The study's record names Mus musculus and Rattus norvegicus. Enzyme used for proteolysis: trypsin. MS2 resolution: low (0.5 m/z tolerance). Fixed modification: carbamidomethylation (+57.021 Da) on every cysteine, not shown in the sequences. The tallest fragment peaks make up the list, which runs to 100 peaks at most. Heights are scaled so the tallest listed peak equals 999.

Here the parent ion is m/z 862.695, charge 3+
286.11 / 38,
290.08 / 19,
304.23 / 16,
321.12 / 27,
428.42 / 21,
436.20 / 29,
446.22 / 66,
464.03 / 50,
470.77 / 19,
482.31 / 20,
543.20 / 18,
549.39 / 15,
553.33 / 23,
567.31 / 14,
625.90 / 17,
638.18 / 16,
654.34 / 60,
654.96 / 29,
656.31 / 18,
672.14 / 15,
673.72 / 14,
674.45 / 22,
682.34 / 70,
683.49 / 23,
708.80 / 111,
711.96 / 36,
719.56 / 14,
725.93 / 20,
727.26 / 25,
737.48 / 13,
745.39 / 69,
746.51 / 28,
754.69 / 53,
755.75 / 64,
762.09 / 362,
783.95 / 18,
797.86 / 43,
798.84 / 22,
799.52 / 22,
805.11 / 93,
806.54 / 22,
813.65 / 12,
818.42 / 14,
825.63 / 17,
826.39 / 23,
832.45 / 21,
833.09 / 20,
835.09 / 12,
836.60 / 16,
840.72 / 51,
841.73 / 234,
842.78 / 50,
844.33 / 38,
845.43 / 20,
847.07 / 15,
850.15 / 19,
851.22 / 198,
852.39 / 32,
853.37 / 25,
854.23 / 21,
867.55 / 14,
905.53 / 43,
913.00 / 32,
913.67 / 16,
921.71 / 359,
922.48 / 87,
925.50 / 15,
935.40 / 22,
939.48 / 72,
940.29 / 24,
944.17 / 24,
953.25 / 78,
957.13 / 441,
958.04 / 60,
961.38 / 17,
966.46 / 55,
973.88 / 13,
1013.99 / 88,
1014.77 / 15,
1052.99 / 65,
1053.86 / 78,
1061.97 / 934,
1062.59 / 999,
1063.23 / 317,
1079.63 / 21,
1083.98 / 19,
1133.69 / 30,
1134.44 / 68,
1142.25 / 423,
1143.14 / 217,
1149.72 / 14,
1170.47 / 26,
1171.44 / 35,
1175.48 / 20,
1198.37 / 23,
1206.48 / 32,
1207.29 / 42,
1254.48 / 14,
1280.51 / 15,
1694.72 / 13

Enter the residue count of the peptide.
Number of residues: 24.

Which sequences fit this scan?
SSECPLACSSSLHCASGICSSNSK
Certainty: 99%

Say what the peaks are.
{"682.34": "y6", "939.48": "y9", "1170.47": "y11", "654.34": "y12^2", "797.86": "y15^2", "841.73": "y16^2", "921.71": "y17^2", "957.13": "y18^2", "1061.97": "y20^2", "1142.25": "y21^2", "762.09": "y21^3", "1206.48": "y22^2", "805.11": "y22^3", "464.03": "b4", "674.45": "b6", "745.39": "b7", "905.53": "b8", "1079.63": "b10", "708.80": "b13^2", "286.11": "b3-H2O", "446.22": "b4-H2O", "727.26": "b7-H2O", "683.49": "y6 iso1", "746.51": "b7 iso1", "940.29": "y9 iso1"}

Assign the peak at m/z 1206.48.
The ion observed at m/z 1206.48 is y22^2. It represents the last 22 residues (ECPLACSSSLHCASGICSSNSK), charge 2+.

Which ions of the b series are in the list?
b4, b6, b7, b8, b10 and b13.

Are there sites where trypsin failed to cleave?
Missed sites: 0.

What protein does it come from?
Short transient receptor potential channel 5 (Trpc5, Q9QX29, Mus musculus), residues 917 to 940 (other genes whose proteins hold it: 1).